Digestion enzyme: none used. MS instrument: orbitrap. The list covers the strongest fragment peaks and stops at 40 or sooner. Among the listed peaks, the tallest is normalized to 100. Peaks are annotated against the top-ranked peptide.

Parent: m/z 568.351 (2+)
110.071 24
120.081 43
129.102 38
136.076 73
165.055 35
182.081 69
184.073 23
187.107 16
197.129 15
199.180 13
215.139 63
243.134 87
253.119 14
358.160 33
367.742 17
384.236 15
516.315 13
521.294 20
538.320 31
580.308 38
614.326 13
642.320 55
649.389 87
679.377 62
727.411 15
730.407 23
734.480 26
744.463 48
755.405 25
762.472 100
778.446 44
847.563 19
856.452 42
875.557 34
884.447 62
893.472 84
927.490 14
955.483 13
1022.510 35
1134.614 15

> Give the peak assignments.
b3 +NLR at 384.236; b4 +H at 521.294; b5 +K at 649.389; b6 +L at 762.472; b7 +L at 875.557; y2-H2O at 243.134; b6-H2O at 744.463; a6 at 734.480; a7 at 847.563; imm(H) at 110.071

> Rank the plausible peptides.
1. NLRHKLLEL, 0.99
Probably co-isolated: LEDVVIERY/2 at m/z 568.30, with y1 at 182.081; b3 at 358.160; y4 at 580.308; y5 at 679.377; y6 at 778.446; y7 at 893.472; y8 at 1022.510